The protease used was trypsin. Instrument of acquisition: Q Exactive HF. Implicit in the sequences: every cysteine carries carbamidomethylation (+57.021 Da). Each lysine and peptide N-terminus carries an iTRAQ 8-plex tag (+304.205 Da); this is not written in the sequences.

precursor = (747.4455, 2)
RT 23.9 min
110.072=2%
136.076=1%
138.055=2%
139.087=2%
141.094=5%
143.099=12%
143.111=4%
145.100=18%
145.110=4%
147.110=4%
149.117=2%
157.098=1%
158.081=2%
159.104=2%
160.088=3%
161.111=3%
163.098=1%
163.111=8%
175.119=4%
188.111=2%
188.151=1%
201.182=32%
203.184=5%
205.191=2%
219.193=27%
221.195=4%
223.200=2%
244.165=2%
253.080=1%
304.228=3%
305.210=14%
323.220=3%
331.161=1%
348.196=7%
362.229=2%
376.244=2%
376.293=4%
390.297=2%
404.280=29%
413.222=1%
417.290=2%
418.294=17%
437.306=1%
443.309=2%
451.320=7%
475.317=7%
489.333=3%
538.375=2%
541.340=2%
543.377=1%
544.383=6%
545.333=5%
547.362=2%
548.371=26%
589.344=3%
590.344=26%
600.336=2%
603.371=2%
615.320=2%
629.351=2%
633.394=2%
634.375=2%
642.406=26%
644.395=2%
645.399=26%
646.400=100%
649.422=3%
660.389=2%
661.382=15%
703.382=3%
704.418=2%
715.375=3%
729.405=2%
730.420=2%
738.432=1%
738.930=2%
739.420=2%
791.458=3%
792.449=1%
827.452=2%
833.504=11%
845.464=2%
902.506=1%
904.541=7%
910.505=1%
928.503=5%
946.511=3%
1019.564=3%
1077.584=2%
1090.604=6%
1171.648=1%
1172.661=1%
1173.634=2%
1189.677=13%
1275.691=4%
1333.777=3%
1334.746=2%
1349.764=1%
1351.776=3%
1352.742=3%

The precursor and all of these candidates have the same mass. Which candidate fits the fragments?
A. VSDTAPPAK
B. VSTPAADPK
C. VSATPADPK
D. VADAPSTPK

The peptide is VADAPSTPK (D).

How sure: 0.99
Fragment assignments: 404.280 [b1], 590.344 [b3], 548.371 [y2], 661.382 [b4], 305.210 [tag ion], 833.504 [y5], 451.320 [y1], 904.541 [y6], 475.317 [b2], 1090.604 [y8], 928.503 [b7-H2O], 649.422 [y3], 946.511 [b7], 1019.564 [y7], 738.930 [p-NH3²⁺], 845.464 [b6], 827.452 [b6-H2O], 738.432 [p-H2O²⁺]